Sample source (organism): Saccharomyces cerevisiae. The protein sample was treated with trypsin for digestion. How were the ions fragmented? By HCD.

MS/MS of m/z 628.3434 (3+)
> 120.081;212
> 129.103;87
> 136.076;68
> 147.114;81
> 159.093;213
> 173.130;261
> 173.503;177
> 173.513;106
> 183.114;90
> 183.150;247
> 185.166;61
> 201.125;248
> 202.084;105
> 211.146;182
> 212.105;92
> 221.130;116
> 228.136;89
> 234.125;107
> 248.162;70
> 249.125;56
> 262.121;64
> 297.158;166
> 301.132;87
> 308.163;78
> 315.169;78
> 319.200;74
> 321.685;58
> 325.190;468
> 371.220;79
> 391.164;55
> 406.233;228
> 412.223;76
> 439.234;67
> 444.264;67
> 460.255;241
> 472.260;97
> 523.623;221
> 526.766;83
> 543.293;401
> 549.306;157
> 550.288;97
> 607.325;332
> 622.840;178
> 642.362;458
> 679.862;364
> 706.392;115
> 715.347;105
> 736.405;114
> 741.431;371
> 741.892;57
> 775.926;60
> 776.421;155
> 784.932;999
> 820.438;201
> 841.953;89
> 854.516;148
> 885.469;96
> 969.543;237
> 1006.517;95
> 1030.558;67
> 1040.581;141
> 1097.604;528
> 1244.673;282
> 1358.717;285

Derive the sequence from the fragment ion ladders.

In neutral form, the 3+ precursor at m/z 628.3434 has a mass of 1882.008 Da.

y ladder, starting at 19.018 for water plus a proton, read from the C-terminus:
y1 147.114: +128.096 = K
y2 248.162: +101.048 = T
y3 319.200: +71.038 = A
y4 406.233: +87.033 = S
y5 543.293: +137.060 = H
y6 642.362: +99.069 = V
y7 741.431: +99.069 = V
y8 854.516: +113.085 = L/I
y9 969.543: +115.027 = D
y10 1040.581: +71.038 = A
y11 1097.604: +57.023 = G
y12 1244.673: +147.069 = F
y13 1358.717: +114.044 = N
Mass difference, last y ion to MH+: 524.30 = a stretch that the mass alone does not identify

b series, reading in from the N-terminus, initial value a proton (1.007):
b2 201.125: +200.118 = tentatively L/I + S, or T + V, order unknown
b3 315.169: +114.044 = N
b4 412.223: +97.054 = P

Between the cleavages of b 412.223 and y 1358.717, by the precursor mass: 113.08 = L/I

Result: (200.118 Da)NPLNFGADLVVHSATK, incomplete where a mass is shown. L is written for L/I.

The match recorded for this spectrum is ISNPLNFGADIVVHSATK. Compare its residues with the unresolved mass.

- IS: calculated 200.116, observed 200.118
Total: 1881.995 Da calculated, 1882.008 Da from the precursor.

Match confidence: 0.99
Peak identities:
mz,ion
147.114,y1
248.162,y2
319.200,y3
406.233,y4
543.293,y5
642.362,y6
321.685,y6++
741.431,y7
371.220,y7++
854.516,y8
969.543,y9
1040.581,y10
1097.604,y11
549.306,y11++
1244.673,y12
622.840,y12++
1358.717,y13
679.862,y13++
736.405,y14++
784.932,y15++
523.623,y15+++
841.953,y16++
885.469,y17++
201.125,b2
315.169,b3
412.223,b4
129.103,y1-H2O
775.926,y15-H2O++
776.421,y15-NH3++
183.114,b2-H2O
297.158,b3-H2O
173.130,a2
183.150,PL-CO internal
202.084,SN internal
211.146,PL internal
212.105,NP internal
228.136,LN internal
234.125,NF-CO internal
262.121,NF internal
325.190,NPL internal
391.164,FGAD internal
439.234,NPLN internal
472.260,PLNF internal
120.081,imm(F)